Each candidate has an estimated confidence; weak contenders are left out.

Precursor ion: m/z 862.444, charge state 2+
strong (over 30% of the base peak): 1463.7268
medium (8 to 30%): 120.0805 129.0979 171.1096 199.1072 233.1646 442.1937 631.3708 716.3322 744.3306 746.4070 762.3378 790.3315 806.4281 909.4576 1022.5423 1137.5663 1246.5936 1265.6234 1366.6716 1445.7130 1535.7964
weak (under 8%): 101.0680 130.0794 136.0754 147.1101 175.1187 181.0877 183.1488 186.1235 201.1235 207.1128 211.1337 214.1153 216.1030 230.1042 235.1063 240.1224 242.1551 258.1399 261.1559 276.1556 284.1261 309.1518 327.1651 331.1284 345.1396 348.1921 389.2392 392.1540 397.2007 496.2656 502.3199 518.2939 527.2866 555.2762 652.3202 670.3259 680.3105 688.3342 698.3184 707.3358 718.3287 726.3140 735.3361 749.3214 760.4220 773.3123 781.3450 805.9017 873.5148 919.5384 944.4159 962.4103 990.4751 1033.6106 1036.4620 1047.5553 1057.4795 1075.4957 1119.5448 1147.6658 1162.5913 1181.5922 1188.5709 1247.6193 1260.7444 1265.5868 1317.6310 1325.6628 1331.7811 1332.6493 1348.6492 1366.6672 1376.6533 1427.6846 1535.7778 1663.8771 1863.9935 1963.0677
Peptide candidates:
1) LFPTQDLYDELIEK, secure, 99%
Monoisotopic mass: 1722.8716 Da; Matched intensity: 50%; Precursor neutral mass: 1722.873 Da; Termini: one end was not made by the enzyme
Identified fragments:
| m/z | ion |
|---|---|
| 147.1101 | y1+ |
| 276.1556 | y2+ |
| 389.2392 | y3+ |
| 502.3199 | y4+ |
| 631.3708 | y5+ |
| 909.4576 | y7+ |
| 1022.5423 | y8+ |
| 1137.5663 | y9+ |
| 1265.6234 | y10+ |
| 1366.6716 | y11+ |
| 1463.7268 | y12+ |
| 805.9017 | y13++ |
| 261.1559 | b2+ |
| 1119.5448 | y9-H2O+ |
| 1247.6193 | y10-H2O+ |
| 1348.6492 | y11-H2O+ |
| 1445.7130 | y12-H2O+ |
| 1317.6310 | b11-H2O+ |
| 233.1646 | a2+ |
| 199.1072 | internal PT |
| 327.1651 | internal PTQ |
| 345.1396 | internal TQD |
| 442.1937 | internal PTQD |
| 555.2762 | internal PTQDL |
| 120.0805 | immonium F |
| 136.0754 | immonium Y |

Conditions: Proteins were cut into peptides with trypsin.